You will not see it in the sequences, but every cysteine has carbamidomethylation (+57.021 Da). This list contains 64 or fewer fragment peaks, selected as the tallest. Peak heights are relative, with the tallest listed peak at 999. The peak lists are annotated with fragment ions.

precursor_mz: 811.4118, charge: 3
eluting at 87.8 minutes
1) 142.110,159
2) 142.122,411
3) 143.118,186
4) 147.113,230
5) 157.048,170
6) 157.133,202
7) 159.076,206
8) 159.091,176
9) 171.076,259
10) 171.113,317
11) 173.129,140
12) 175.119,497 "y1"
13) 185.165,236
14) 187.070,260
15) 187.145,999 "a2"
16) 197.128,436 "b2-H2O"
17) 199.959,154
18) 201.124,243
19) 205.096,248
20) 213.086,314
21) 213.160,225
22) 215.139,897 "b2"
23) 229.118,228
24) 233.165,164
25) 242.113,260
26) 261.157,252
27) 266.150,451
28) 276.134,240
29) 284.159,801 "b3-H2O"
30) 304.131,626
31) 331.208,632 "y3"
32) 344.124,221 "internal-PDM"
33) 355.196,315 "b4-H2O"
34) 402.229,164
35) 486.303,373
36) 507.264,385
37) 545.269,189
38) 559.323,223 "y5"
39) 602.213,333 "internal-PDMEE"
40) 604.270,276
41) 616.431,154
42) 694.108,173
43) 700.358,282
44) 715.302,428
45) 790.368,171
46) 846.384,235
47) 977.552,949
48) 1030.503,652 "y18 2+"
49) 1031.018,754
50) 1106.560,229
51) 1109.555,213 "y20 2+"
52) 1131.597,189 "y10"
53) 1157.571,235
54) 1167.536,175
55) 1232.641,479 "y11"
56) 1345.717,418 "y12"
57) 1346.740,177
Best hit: ITSAPDMEEILTESEVKLDGVR
Probability correct: 90%
PTMs: none; Chemical formula: C103H174N26O39S; Calculated mass: 2431.2152 Da; Mass error: -0.7 ppm; Cleavages seen: 8 of 21; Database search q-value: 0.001; Order not shown by the fragments: I1-T2, S3-A4, P5-I10, E13-K17, L18-D19, G20-V21

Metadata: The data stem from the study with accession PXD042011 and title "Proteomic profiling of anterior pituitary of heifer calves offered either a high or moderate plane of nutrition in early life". The specimen is from Bos taurus. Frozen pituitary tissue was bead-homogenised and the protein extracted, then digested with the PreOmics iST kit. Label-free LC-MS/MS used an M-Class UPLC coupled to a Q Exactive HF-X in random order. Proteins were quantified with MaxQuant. The sample: material: anterior pituitary; treatment: high plane of nutrition; time: 21 weeks of age. Digestion was done with trypsin. Frag. method: HCD.